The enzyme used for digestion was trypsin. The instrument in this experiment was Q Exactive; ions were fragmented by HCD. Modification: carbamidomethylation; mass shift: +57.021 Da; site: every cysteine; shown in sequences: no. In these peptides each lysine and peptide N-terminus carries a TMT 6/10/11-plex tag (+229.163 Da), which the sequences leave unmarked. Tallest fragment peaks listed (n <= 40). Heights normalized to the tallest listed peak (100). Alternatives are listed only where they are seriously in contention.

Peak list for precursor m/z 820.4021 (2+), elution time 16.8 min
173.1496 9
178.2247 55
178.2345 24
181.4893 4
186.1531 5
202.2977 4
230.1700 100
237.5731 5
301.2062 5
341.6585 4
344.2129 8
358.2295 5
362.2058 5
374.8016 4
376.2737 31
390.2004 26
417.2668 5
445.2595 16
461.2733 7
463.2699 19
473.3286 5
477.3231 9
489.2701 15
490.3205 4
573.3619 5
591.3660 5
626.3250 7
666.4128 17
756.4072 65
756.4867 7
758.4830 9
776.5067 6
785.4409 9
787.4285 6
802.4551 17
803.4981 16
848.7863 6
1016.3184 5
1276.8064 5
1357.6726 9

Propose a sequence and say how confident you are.
CVHTEM(+15.99)M(+15.99)NK
Confidence in the match: firm

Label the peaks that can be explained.
230.17 = whole tag | 362.21 = a1+ | 376.27 = y1+ | 390.20 = b1+ | 461.27 = a2+ | 489.27 = b2+ | 490.32 = y2+ | 626.33 = b3+

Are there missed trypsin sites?
It has none.

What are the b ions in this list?
b1, b2 and b3.

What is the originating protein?
ATP-dependent DNA helicase Q1 (Recql, Q6AYJ1), residues 172 to 180 (shared; other genes: 1).

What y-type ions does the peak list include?
y1 and y2.